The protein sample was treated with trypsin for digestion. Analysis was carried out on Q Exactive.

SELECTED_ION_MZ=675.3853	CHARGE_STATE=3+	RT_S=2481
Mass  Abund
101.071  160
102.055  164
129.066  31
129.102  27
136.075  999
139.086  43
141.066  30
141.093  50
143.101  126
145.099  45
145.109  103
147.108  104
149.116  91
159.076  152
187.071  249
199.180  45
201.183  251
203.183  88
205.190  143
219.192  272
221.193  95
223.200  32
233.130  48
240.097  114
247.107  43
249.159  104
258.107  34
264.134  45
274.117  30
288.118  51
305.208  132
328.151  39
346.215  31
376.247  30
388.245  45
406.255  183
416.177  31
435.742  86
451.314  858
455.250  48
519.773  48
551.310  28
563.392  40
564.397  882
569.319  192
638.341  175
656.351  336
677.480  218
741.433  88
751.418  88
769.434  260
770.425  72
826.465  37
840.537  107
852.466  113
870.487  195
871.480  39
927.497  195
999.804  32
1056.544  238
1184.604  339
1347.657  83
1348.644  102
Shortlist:
* (itraq8)-TYSLTGEQYILK(itraq8) | 99%
Calculated monoisotopic mass: 2023.1451 Da
Share of listed intensity explained: 73%
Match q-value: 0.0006
Measured neutral mass: 2023.134 Da
Residues the ladder does not order: none
Ions assigned:
* 101.071 = Q immonium
* 102.055 = E immonium
* 136.075 = Y immonium
* 141.066 = TG-H2O internal
* 159.076 = TG internal
* 187.071 = GE internal
* 240.097 = EQ-H2O internal
* 258.107 = EQ internal
* 288.118 = TGE internal
* 305.208 = whole tag
* 406.255 = b1
* 416.177 = TGEQ internal
* 451.314 = y1
* 551.310 = b2-H2O
* 564.397 = y2
* 569.319 = b2
* 638.341 = b3-H2O
* 656.351 = b3
* 677.480 = y3
* 741.433 = a4
* 751.418 = b4-H2O
* 769.434 = b4
* 840.537 = y4
* 852.466 = b5-H2O
* 870.487 = b5
* 927.497 = b6
* 1056.544 = b7
* 1184.604 = b8
* 1347.657 = b9